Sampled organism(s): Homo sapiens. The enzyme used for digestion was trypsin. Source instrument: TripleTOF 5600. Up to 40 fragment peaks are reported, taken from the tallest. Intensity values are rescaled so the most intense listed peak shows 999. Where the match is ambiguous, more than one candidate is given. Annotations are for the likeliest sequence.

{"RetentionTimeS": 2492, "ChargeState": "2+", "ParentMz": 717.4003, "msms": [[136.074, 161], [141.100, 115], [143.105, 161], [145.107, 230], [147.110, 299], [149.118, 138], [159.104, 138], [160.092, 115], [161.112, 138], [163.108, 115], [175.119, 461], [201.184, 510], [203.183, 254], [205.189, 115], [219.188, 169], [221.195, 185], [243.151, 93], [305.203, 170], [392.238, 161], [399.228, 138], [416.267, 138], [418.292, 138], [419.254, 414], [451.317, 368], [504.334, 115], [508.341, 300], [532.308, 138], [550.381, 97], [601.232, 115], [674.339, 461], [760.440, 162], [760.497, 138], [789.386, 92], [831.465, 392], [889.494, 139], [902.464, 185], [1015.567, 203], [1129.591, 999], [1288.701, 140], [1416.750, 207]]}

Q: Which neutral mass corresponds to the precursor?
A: Neutral mass = 2 × (m/z − 1.00728) = 1432.786 Da.

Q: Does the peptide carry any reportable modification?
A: Yes, as follows: an iTRAQ 8-plex tag on the N-terminus.

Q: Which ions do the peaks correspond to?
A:
y1	175.119
y3-17	399.228
y3	416.267
b1	419.254
y5	674.339
b4	760.440
y6	789.386
b5	889.494
y7	902.464

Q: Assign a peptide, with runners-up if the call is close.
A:
1) [iTRAQ8plex]-NLLDEELQR	99%